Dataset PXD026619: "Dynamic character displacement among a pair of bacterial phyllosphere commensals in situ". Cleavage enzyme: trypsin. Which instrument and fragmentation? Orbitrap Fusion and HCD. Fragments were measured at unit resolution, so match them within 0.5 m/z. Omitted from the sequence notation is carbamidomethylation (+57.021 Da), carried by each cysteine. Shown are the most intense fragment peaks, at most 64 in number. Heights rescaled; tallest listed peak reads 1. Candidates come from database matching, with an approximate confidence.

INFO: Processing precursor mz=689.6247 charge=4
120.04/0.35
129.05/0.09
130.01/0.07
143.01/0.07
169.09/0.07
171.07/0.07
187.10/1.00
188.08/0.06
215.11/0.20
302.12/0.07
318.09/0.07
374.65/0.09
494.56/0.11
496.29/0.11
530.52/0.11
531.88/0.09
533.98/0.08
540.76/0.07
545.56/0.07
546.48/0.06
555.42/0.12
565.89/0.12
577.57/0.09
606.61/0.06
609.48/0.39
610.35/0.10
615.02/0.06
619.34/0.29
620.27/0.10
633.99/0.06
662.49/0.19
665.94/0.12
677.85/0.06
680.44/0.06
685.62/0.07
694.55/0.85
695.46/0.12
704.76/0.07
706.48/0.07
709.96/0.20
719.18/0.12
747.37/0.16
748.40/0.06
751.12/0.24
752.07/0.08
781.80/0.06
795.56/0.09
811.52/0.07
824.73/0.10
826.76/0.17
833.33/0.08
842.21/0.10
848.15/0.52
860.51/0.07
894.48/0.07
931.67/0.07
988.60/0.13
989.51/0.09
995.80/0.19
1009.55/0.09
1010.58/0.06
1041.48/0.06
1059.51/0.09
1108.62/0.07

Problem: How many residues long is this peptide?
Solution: The peptide has 27 residues.

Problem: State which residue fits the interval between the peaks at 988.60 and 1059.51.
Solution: The interval measures 70.91 and matches alanine (A), residue mass 71.04.

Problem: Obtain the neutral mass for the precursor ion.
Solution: Subtract 1.00728 from the m/z and multiply the result by 4: 2754.470 Da.

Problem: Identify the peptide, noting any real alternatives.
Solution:
* TLTEALHGADVFLGLSAAGALKPEM[Oxidation]VK, 99%

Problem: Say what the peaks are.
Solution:
ion	m/z
y5	619.34
y6 +K	747.37
y7 +L	860.51
y9 +GA	988.60
y10 +A	1059.51
y10++	530.52
y11++ +A	565.89
y12++ +S	609.48
y13++ +L	665.94
y14++ +G	694.55
y15++ +L	751.12
y16++ +F	824.73
y20++	995.80
y21+++ +H	709.96
y25+++	848.15
b2 +TL	215.11
b9	894.48
b10 +D	1009.55
b11 +V	1108.62
y1-H2O	129.05
y10-H2O	1041.48
a2	187.10
imm F	120.04
y5 13C	620.27
y9 13C	989.51
b10 13C	1010.58

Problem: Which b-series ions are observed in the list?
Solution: b2, b9, b10 and b11.

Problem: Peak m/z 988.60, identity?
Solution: The peak at m/z 988.60 is y9: the last 9 residues (GALKPEMVK), charge 1+.